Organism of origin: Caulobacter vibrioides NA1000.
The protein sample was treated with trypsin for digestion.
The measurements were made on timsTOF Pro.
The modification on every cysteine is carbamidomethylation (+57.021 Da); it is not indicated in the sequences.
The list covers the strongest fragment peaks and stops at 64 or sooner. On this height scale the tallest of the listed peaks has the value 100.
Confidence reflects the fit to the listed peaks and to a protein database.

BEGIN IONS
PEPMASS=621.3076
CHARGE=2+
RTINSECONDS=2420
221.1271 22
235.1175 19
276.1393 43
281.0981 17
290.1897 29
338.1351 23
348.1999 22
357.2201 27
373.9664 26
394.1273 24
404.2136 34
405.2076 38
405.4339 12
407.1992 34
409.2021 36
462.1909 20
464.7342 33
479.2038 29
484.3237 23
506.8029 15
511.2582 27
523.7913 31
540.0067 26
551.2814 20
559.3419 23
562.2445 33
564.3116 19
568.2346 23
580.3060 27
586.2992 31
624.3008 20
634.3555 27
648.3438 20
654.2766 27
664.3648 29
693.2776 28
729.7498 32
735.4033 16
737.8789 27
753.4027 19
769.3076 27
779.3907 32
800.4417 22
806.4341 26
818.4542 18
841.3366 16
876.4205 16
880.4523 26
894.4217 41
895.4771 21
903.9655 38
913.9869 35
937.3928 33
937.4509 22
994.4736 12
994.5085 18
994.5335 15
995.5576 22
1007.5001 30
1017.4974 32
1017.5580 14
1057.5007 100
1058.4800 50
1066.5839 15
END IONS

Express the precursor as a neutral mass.
Taking the proton mass 1.00728 off the m/z and then multiplying by 2 gives 1240.601 Da.

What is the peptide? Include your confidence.
ALYDDLFDAAK
How sure: high

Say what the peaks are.
894.4217 = y8, 404.2136 = y4, 779.3907 = y7, 664.3648 = y6, 551.2814 = y5

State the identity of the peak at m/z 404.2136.
What appears at m/z 404.2136 is y4, namely the last 4 residues (DAAK), charge 1+.

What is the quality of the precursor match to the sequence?
The calculated m/z equals 621.3061; accordingly, the error equals +2.5 ppm.